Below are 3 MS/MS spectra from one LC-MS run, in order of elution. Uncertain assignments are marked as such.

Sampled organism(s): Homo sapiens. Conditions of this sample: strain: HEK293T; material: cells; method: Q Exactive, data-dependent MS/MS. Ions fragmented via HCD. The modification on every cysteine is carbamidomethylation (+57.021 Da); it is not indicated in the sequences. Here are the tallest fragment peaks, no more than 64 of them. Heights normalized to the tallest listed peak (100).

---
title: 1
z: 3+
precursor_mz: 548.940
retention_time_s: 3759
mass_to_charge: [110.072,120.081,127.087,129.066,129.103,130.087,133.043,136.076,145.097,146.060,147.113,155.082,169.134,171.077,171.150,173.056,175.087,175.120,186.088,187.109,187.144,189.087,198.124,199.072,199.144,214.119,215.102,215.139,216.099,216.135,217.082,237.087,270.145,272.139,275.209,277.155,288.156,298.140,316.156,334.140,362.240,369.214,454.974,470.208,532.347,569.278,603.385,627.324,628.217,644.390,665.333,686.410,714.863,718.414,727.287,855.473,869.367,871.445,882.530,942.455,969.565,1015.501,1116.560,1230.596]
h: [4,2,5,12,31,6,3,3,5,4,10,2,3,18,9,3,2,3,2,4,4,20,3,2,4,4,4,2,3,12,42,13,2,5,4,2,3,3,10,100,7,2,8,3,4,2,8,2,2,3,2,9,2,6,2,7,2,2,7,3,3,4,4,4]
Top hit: TDVVNTCHDAGISKK [99%]
Monoisotopic mass: 1643.7937 Da
Intensity explained: 37%
Backbone bonds with an ion: 12 of 14
Measured neutral mass: 1643.798 Da
Matched peaks:
110.072	immonium H
129.103	y1-H2O
130.087	y1-NH3
133.043	immonium C(cam)
147.113	y1
189.087	a2
199.072	b2-H2O
217.082	b2
275.209	y2
288.156	a3
298.140	b3-H2O
362.240	y3
532.347	y5
603.385	y6
665.333	y12^2
714.863	y13^2
718.414	y7
855.473	y8
1015.501	y9
1116.560	y10
1230.596	y11

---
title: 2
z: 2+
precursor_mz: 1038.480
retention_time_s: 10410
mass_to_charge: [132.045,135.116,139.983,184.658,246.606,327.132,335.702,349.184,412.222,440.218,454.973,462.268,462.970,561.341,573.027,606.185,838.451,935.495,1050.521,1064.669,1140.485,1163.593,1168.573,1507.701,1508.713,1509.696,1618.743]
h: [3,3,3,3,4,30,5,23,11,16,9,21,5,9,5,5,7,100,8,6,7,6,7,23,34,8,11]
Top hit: PDNLQGGDDLDPNYVLSSR isolated at M+1 [60%] / PDNLQ[Deamidated]GGDDLDPNYVLSSR [30%]
Measured neutral mass: 2074.945 Da (M+1 peak)
Matched peaks, assuming the first:
327.132	b3
349.184	y3
412.222	a4
440.218	b4
462.268	y4
561.341	y5
838.451	y7
935.495	y8
1050.521	y9
1140.485	b11
1163.593	y10
1507.701	y14
1508.713	y14 isotope
1618.743	y15-NH3

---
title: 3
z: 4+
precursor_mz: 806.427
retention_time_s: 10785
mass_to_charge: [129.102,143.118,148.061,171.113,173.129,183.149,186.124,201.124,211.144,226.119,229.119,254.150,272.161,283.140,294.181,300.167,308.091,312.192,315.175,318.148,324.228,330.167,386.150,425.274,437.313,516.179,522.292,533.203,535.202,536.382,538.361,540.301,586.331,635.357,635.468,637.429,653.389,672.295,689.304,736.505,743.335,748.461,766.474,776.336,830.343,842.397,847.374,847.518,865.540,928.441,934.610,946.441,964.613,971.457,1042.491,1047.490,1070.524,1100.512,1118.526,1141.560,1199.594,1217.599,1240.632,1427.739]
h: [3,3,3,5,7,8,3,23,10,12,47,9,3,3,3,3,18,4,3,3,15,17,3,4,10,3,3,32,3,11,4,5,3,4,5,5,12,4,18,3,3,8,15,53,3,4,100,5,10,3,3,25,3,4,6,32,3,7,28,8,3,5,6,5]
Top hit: VETPLLLVVNGKPQGSSSQAVATVASRPQCE [99%]
Monoisotopic mass: 3221.6714 Da
Intensity explained: 87%
Backbone bonds with an ion: 17 of 30
Measured neutral mass: 3221.679 Da
Matched peaks:
143.118	AV-CO internal
148.061	y1
171.113	AV internal
183.149	PL-CO internal
186.124	GK internal
201.124	a2
211.144	PL internal
226.119	PQ internal
229.119	b2
254.150	VAT-H2O internal
272.161	VAT internal
283.140	PQG internal
294.181	TPL-H2O internal
300.167	NGK internal
308.091	y2
312.192	TPL internal
315.175	ASR internal
324.228	PLL internal
330.167	b3
386.150	PQC internal
425.274	TPLL internal
437.313	PLLL internal
516.179	y4-NH3
522.292	b5-H2O
533.203	y4
536.382	PLLLV internal
540.301	b5
653.389	b6
689.304	y5
748.461	b7-H2O
766.474	b7
776.336	y6
830.343	y7-NH3
847.374	y7
865.540	b8
946.441	y8
964.613	b9
971.457	y19-H2O^2
1047.490	y9
1100.512	y10-H2O
1118.526	y10
1199.594	y11-H2O
1217.599	y11